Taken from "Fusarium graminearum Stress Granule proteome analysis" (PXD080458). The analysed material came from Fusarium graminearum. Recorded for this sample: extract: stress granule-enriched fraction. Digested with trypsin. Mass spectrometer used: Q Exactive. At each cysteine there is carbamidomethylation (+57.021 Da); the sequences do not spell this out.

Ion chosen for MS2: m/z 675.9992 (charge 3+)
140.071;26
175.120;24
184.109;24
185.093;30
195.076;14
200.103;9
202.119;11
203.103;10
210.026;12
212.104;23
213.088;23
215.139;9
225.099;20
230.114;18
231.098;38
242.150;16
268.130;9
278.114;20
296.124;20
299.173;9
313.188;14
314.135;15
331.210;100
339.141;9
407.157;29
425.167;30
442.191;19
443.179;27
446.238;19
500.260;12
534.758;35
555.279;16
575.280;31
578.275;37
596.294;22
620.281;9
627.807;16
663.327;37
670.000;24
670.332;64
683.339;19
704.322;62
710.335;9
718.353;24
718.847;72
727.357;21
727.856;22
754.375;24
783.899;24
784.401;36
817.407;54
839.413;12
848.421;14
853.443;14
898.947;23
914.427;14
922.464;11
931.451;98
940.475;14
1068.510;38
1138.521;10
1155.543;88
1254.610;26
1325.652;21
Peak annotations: 175.120 is y1 +R; 331.210 is y3 +GV; 446.238 is y4 +N[Deamidated]; 575.280 is y5 +E; 704.322 is y6 +E; 817.407 is y7 +I; 931.451 is y8 +N; 1068.510 is y9 +H; 534.758 is y9^2; 1155.543 is y10 +S; 578.275 is y10^2; 1254.610 is y11 +V; 627.807 is y11^2; 1325.652 is y12 +A; 663.327 is y12^2; 727.357 is y13^2 +Q; 783.899 is y14^2 +I; 848.421 is y15^2 +E; 898.947 is y16^2 +T; 230.114 is b2 +QT; 914.427 is y8-17; 1138.521 is y10-17; 718.353 is y13-18^2; 718.847 is y13-17^2; 839.413 is y15-18^2; 212.104 is b2-18; 213.088 is b2-17; 314.135 is b3-17; 442.191 is b4-18; 443.179 is b4-17; 555.279 is b5-18; 683.339 is b6-18; 754.375 is b7-18; 853.443 is b8-18; 940.475 is b9-18; 596.294 is b11-18^2; 202.119 is a2; 670.000 is p-18^3; 670.332 is p-17^3; 185.093 is internal TT-18; 200.103 is internal QA; 203.103 is internal TT; 225.099 is internal SH; 231.098 is internal TE; 242.150 is internal IQ; 299.173 is internal QAV; 313.188 is internal IQA; 339.141 is internal SHN; 727.856 is y13^2 iso1; 784.401 is y14^2 iso1
Peptide call: QTTEIQAVSHNIEEN[Deamidated]GVR (confident)
Modified residues: deamidation on N15
Formula: C83H136N26O33
Calculated monoisotopic mass: 2024.9763 Da
Protein: Septin-type G domain-containing protein (FUG_LOCUS355997, A0A2H3FXA9)
Protein positions: 74-91
Species: Gibberella zeae
Precursor neutral mass: 2024.976 Da
Order not shown by the fragments: Q1-T2, G16-V17